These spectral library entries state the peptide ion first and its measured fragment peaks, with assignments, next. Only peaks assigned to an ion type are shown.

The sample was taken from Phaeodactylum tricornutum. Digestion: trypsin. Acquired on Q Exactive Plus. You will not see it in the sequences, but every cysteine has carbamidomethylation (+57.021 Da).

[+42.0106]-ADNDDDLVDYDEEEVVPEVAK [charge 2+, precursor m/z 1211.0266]
218.15 / 0.09 y2
227.10 / 0.11 PE internal
230.08 / 0.10 DN internal
317.22 / 0.13 y3
326.17 / 0.13 VPE internal
343.12 / 0.03 b3
345.10 / 0.08 DND internal
397.21 / 0.04 PEVA internal
458.15 / 0.12 b4
460.13 / 0.10 DNDD internal
543.31 / 1.00 y5
573.18 / 0.06 b5
642.38 / 0.19 y6
670.20 / 0.08 b6-H2O
671.18 / 0.11 b6-NH3
688.20 / 0.36 b6
741.45 / 0.03 y7
801.28 / 0.14 b7
900.36 / 0.08 b8
1406.68 / 0.03 y12
1620.78 / 0.02 y14
1621.77 / 0.04 y14 iso1
Match confidence: very strong

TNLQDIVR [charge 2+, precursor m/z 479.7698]
72.08 / 0.39 immonium V
74.06 / 0.97 a1
84.04 / 0.25 immonium Q-NH3
86.10 / 0.95 immonium L/I
87.06 / 0.09 immonium N
88.04 / 0.11 immonium D
101.07 / 0.10 immonium Q
175.12 / 0.56 y1
188.10 / 0.11 a2
199.07 / 0.16 b2-NH3
216.10 / 1.00 b2
242.15 / 0.10 LQ internal
257.16 / 0.11 y2-NH3
274.19 / 0.17 y2
312.15 / 0.10 b3-NH3
329.18 / 0.19 b3
357.18 / 0.12 LQD internal
387.27 / 0.44 y3
502.30 / 0.70 y4
613.33 / 0.21 y5-NH3
630.35 / 0.61 y5
743.44 / 0.67 y6
Match confidence: very strong

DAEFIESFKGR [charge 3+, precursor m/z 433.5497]
102.05 / 0.16 immonium E
120.08 / 1.00 immonium F
158.09 / 0.10 y1-NH3
159.08 / 0.70 a2
175.12 / 0.18 y1
187.07 / 0.23 b2
215.14 / 0.11 IE-CO internal
232.14 / 0.11 y2
243.13 / 0.07 IE internal
249.12 / 0.34 EF-CO internal
277.12 / 0.18 EF internal
297.67 / 0.07 y5++
353.18 / 0.13 y6-H2O++
360.23 / 0.09 y3
362.19 / 0.10 y6++
418.73 / 0.08 y7++
492.27 / 0.06 y8++
507.30 / 0.09 y4
547.78 / 0.06 y9-H2O++
594.33 / 0.32 y5
705.36 / 0.08 y6-H2O
723.37 / 0.48 y6
836.45 / 0.15 y7
Match confidence: very strong

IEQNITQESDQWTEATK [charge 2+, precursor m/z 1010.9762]
147.11 / 0.36 y1
215.14 / 0.43 a2
228.13 / 0.16 NI internal
240.10 / 0.15 EQ-H2O internal
243.11 / 0.48 QN internal
243.13 / 0.37 b2
248.16 / 0.29 y2
258.11 / 0.35 EQ internal
319.20 / 0.35 y3
354.14 / 0.18 EQN-H2O internal
356.19 / 0.14 QNI internal
371.19 / 0.44 b3
372.15 / 0.14 EQN internal
448.24 / 0.34 y4
457.24 / 0.17 a4
468.21 / 0.18 b4-NH3
485.23 / 0.50 b4
549.29 / 0.50 y5
735.36 / 0.42 y6
863.42 / 0.19 y7
978.45 / 0.13 y8
1065.48 / 0.38 y9
1194.53 / 0.48 y10
1305.55 / 0.16 y11-NH3
1322.59 / 0.25 y11
1423.63 / 1.00 y12
1650.76 / 0.17 y14
Match confidence: very strong